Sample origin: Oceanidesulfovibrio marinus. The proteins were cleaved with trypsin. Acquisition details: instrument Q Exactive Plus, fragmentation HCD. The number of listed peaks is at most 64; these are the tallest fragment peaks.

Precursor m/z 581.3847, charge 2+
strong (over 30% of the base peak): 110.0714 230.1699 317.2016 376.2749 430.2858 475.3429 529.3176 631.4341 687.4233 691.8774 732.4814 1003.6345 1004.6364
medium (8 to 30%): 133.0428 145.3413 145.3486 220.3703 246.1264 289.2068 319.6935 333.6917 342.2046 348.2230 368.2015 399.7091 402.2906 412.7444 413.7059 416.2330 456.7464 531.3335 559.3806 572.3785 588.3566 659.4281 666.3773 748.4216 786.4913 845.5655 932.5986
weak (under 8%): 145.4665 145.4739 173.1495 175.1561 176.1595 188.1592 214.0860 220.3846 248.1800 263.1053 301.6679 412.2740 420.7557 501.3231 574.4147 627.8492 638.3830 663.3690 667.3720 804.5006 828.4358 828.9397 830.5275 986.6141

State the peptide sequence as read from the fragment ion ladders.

For the precursor at m/z 581.3847 in charge state 2+, the neutral mass is 1160.755 Da.

Reading from the C-terminal end, the y series starts at water plus a proton (19.018):
y1 376.2749: +357.2571 = K(+229.16)
y2 475.3429: +99.0680 = V
y3 574.4147: +99.0718 = V
y4 631.4341: +57.0194 = G
y5 732.4814: +101.0473 = T
y6 845.5655: +113.0841 = L/I
Step from the final y ion to the whole peptide (MH+): 316.20 = S with the terminal +229.16

b ions: N-terminus first, starting mass one proton (1.007):
b1 317.2016: +316.1943 = S with the terminal +229.16
b2 430.2858: +113.0842 = L/I
b3 531.3335: +101.0477 = T
b4 588.3566: +57.0231 = G
b5 687.4233: +99.0667 = V
b6 786.4913: +99.0680 = V
Last b ion to MH+ minus water: 357.26 = K(+229.16)

Matched to [+229.1629]-SITGVVK[+229.1629], 1160.753 Da calc. These steps cannot tell L from I.

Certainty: 0.99
Ions assigned: 376.2749: y1 | 475.3429: y2 | 574.4147: y3 | 631.4341: y4 | 732.4814: y5 | 845.5655: y6 | 317.2016: b1 | 430.2858: b2 | 531.3335: b3 | 588.3566: b4 | 687.4233: b5 | 786.4913: b6 | 412.2740: b2-H2O | 289.2068: a1 | 402.2906: a2 | 659.4281: a5 | 572.3785: precursor-H2O²⁺ | 230.1699: intact tag